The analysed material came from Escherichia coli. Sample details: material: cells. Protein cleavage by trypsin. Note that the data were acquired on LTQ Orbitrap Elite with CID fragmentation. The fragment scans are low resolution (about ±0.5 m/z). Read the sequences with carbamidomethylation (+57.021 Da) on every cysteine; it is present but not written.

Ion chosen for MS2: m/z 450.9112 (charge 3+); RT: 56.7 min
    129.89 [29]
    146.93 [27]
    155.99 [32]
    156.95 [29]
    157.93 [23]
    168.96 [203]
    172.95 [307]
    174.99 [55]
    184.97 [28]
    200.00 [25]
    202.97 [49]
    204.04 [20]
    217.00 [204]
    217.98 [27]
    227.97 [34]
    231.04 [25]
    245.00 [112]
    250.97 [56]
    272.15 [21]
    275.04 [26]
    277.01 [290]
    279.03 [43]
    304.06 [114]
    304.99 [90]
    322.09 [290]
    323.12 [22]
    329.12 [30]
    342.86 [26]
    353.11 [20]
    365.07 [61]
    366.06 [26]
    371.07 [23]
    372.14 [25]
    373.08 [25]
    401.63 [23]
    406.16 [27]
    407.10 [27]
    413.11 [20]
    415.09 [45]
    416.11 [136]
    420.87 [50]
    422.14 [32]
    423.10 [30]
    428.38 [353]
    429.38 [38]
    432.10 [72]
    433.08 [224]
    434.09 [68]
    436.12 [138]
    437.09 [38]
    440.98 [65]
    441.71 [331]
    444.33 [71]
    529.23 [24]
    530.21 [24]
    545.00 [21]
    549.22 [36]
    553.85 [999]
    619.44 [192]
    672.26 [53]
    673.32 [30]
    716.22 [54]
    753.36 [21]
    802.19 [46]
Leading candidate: LMGDKVSAIAAM[Oxidation]K
Probability: 0.99
Next best: none
Modified residues: oxidation on M12
Chemical formula: C57H103N15O18S2
Precursor error: +5.2 ppm
Intensity explained: 38%
Bond coverage: 6 of 12
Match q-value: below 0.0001
Protein: Biotin carboxylase (accC, Q8X9B6)
Protein's organism: Escherichia coli
Order not fixed by the main ion series: G3-A8, A11-M12
What each peak is: 146.93 (y1+), 365.07 (y3+), 436.12 (y4+), 549.22 (y5+), 553.85 (y11++), 619.44 (y12++), 245.00 (b2+), 802.19 (b8+), 277.01 (y2-NH3+), 217.00 (a2+), 437.09 (y4+ iso1)